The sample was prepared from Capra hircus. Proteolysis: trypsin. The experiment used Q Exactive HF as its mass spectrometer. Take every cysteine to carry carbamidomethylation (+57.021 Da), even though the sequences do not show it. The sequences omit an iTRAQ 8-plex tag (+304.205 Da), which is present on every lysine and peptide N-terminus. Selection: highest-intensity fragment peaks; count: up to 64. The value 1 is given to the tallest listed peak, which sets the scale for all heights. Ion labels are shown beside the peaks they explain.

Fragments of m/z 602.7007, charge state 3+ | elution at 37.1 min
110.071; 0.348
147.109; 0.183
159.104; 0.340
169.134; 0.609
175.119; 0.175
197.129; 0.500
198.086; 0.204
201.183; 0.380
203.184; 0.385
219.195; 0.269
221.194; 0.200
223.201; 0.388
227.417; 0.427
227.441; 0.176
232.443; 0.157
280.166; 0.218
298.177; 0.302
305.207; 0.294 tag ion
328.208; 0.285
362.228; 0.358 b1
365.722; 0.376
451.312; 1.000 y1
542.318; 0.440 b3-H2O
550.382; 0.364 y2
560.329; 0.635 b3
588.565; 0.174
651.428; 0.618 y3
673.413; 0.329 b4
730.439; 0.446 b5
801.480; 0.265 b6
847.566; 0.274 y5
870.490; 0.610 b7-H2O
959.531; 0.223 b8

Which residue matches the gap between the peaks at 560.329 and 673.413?
The observed gap, 113.084, agrees with the residue mass of leucine or isoleucine (L/I), 113.084.

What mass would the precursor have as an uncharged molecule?
Multiplying (m/z − 1.00728) by 3 gives a neutral mass of 1805.080 Da.

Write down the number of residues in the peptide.
A total of 13 residues.

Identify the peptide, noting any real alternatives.
GPTLGASAPVTVK - firm

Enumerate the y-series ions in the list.
y1, y2, y3 and y5.

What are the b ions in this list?
b1, b3, b4, b5, b6 and b8.

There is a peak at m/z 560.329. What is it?
Assignment for m/z 560.329: b3, i.e. the first 3 residues (GPT), charge 1+.

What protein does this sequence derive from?
E3 ubiquitin-protein ligase MSL2 (MSL2, A0A8C2QW07), residues 363 to 375.